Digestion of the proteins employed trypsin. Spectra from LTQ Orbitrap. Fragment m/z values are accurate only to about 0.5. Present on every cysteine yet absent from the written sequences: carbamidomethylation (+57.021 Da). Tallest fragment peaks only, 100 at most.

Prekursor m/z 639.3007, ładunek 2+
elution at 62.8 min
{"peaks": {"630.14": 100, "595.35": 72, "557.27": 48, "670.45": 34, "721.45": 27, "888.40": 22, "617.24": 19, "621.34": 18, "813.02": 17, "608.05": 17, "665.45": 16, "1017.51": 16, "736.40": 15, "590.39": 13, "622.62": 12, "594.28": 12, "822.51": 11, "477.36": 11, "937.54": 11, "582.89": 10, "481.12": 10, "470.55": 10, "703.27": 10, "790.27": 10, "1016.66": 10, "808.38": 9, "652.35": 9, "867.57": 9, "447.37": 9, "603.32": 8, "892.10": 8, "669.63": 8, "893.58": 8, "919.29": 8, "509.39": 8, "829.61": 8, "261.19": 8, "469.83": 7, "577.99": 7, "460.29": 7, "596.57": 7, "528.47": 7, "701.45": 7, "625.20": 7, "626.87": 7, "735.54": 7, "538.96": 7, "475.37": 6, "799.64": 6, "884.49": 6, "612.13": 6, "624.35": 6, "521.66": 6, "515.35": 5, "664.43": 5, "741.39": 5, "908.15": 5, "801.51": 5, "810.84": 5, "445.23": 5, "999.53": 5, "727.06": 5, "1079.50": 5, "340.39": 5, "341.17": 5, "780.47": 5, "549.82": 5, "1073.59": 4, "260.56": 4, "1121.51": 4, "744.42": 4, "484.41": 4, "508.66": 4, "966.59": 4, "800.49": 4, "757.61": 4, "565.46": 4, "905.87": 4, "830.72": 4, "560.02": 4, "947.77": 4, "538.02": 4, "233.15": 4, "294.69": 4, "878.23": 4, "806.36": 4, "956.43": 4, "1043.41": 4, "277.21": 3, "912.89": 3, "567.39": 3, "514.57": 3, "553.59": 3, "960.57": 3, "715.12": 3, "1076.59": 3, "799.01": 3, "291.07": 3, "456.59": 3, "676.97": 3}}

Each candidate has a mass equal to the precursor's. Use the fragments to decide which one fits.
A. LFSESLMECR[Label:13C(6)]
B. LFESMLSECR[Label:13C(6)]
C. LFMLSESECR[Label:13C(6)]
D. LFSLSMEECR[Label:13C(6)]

LFESMLSECR[Label:13C(6)] (B). Matches (b and y ions) = 11 for A, 15 for B, 10 for C and 8 for D.

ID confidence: confident
Fragment annotation: a2+ = 233.15, b2+ = 261.19, b4+ = 477.36, y8++ = 509.39, y4+ = 557.27, y9++ = 582.89, b5-H2O+ = 590.39, prec-H2O++ = 630.14, y5+ = 670.45, b6+ = 721.45, a7+ = 780.47, y6+ = 801.51, b7+ = 808.38, y7+ = 888.40, b8+ = 937.54, y8-H2O+ = 999.53, y8+ = 1017.51, b9-H2O+ = 1079.50